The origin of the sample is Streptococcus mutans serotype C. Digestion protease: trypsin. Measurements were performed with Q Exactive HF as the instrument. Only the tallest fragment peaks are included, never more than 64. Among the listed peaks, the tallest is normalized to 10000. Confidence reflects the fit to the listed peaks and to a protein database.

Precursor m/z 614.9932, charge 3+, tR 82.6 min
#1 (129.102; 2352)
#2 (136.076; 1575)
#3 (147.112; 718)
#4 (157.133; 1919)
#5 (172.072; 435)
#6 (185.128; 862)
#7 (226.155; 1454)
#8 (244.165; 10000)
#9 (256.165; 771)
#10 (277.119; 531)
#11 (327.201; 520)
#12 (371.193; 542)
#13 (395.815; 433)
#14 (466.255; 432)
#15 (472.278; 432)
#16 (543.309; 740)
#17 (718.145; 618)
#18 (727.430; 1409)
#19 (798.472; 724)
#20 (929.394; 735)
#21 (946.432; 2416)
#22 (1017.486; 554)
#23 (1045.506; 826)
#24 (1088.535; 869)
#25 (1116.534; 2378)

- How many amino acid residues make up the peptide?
  Residues: 17.

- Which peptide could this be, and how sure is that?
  {"GNDQVRFEVAIAALDPK": "99%"}

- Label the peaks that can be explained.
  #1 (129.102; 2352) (y1-H2O)
#2 (136.076; 1575) (unassigned)
#3 (147.112; 718) (y1)
#4 (157.133; 1919) (AI-CO internal)
#5 (172.072; 435) (b2)
#6 (185.128; 862) (AI internal)
#7 (226.155; 1454) (y2-H2O)
#8 (244.165; 10000) (y2)
#9 (256.165; 771) (AIA internal)
#10 (277.119; 531) (FE internal)
#11 (327.201; 520) (AIAA internal)
#12 (371.193; 542) (AALD internal)
#13 (395.815; 433) (unassigned)
#14 (466.255; 432) (unassigned)
#15 (472.278; 432) (y4)
#16 (543.309; 740) (y5)
#17 (718.145; 618) (unassigned)
#18 (727.430; 1409) (y7)
#19 (798.472; 724) (y8)
#20 (929.394; 735) (b8-NH3)
#21 (946.432; 2416) (b8)
#22 (1017.486; 554) (unassigned)
#23 (1045.506; 826) (b9)
#24 (1088.535; 869) (unassigned)
#25 (1116.534; 2378) (b10)

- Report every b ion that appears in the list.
  b2, b8, b9 and b10.

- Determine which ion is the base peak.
  m/z 244.165 represents y2, namely the last 2 residues (PK), charge 1+.

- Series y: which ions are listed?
  y1, y2, y4, y5, y7 and y8.